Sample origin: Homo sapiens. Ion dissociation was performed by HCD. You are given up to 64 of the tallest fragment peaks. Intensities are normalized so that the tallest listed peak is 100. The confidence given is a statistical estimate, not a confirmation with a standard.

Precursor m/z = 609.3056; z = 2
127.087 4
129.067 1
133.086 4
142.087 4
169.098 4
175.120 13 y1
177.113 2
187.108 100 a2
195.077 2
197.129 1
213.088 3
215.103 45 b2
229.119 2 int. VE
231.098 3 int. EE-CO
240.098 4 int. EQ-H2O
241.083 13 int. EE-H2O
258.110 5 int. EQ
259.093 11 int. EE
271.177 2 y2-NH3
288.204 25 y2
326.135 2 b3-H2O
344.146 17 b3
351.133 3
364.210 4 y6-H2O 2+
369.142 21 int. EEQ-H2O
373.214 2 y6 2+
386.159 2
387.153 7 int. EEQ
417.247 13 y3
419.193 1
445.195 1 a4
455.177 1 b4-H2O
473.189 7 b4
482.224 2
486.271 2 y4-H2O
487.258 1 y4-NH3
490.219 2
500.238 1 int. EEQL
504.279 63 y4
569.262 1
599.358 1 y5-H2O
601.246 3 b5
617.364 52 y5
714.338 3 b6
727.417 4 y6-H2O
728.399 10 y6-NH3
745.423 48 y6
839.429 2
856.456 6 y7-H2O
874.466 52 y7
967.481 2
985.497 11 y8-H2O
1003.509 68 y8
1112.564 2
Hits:
#1 N(+0.98)VEEQLSEIR | 99%
Modified residues: deamidation on N1; Calculated monoisotopic mass: 1216.5935 Da; Share of listed intensity explained: 94%; Bond coverage: 8 of 9; Taxon: Homo sapiens; Order not fixed by the main ion series: N1-V2